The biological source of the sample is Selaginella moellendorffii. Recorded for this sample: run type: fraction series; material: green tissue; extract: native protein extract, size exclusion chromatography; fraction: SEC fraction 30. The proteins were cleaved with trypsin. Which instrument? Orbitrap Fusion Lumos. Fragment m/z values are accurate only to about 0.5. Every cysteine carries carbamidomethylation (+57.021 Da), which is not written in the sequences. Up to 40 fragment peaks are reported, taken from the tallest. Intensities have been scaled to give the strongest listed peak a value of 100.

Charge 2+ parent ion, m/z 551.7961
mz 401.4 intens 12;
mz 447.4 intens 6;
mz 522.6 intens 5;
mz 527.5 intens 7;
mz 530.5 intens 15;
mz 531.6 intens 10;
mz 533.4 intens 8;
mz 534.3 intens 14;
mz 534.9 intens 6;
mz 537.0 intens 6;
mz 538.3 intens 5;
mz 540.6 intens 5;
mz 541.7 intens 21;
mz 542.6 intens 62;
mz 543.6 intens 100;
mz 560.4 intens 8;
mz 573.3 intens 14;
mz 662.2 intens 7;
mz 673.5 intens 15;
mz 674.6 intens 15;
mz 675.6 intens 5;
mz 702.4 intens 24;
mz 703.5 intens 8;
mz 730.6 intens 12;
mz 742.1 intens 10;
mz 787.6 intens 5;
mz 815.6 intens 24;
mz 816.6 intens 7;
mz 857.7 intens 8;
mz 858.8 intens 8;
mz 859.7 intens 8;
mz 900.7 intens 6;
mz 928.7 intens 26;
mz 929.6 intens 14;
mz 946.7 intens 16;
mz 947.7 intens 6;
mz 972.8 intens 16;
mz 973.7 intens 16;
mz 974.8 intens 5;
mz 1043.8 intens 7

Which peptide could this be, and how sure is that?
RSEAEEILR [0.99]

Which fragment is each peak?
y3 = 401.4, y4 = 530.5, y6 = 730.6, y7 = 859.7, y8 = 946.7, b5 = 573.3, b6 = 702.4, b7 = 815.6, b8 = 928.7, a7 = 787.6, a8 = 900.7, parent-H2O 2+ = 542.6, b6 iso1 = 703.5, b7 iso1 = 816.6, y8 iso1 = 947.7